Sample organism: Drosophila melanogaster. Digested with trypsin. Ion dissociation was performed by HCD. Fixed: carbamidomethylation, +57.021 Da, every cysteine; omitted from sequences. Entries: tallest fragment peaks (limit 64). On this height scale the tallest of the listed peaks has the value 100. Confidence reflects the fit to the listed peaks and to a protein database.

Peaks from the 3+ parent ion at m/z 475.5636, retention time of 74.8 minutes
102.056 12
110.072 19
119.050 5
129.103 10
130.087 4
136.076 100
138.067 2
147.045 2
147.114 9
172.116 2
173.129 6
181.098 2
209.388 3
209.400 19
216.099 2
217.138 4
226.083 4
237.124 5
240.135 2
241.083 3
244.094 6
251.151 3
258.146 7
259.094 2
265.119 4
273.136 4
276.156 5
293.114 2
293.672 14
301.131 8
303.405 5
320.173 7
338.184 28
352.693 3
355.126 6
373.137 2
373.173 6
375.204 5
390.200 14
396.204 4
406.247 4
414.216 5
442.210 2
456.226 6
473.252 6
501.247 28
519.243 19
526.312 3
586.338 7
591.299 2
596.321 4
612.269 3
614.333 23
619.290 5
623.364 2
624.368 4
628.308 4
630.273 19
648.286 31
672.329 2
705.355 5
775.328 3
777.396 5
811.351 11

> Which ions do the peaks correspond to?
y1 (147.114), y2 (276.156), y3 (390.200), y4 (519.243), y5 (648.286), y6 (811.351), b3 (338.184), b4 (501.247), b5 (614.333), b6 (777.396), y1-H2O (129.103), y1-NH3 (130.087), y2-H2O (258.146), y3-NH3 (373.173), y5-H2O (630.273), b3-H2O (320.173), b5-H2O (596.321), a2 (173.129), a4 (473.252), a5 (586.338), int EN-CO (216.099), int EN-H2O (226.083), int EE-H2O (241.083), int EN (244.094), int LH (251.151), int EE (259.094), int YE-CO (265.119), int HY-CO (273.136), int YE (293.114), int HY (301.131), int EEN-H2O (355.126), int EEN (373.137), int LHY (414.216), imm E (102.056), imm H (110.072), imm Y (136.076)

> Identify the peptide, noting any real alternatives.
SLHYLYEENEK, probability 0.99